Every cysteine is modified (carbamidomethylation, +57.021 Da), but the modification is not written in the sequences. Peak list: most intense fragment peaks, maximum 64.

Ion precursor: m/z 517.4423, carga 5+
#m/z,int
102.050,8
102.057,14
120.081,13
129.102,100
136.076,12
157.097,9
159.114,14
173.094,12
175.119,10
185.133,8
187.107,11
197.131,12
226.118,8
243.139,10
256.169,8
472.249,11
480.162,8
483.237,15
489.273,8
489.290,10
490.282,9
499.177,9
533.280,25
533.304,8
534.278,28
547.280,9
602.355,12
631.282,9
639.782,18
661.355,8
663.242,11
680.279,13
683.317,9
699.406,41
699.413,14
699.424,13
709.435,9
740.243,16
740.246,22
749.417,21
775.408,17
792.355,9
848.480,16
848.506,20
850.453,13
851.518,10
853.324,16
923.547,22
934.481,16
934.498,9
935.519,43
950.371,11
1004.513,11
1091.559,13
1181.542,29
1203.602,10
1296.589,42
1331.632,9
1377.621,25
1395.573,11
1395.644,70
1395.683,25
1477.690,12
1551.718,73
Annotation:
120.081,imm(F)
136.076,imm(Y)
175.119,y1
533.280,y4
775.408,y6
792.355,b8
1004.513,y9
1091.559,y10
1331.632,y12-NH3
1477.690,y13
Match: YSNDGAALAELEEQSASANKPNFR isolated at M+1
P(correct): 80%
Alternative assignments: YSN[Deamidated]DGAALAELEEQSASANKPNFR - 5%
The extra dalton could be deamidation or an isotope peak.

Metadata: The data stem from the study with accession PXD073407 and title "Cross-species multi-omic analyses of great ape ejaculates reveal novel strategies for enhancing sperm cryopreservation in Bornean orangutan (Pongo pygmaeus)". The study's record names Pan troglodytes and Pongo pygmaeus. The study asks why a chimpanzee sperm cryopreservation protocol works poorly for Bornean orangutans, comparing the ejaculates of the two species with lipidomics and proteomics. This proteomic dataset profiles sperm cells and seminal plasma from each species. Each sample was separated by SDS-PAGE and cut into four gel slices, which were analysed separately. The enzyme used for digestion was trypsin. Analysis was carried out on Orbitrap Fusion.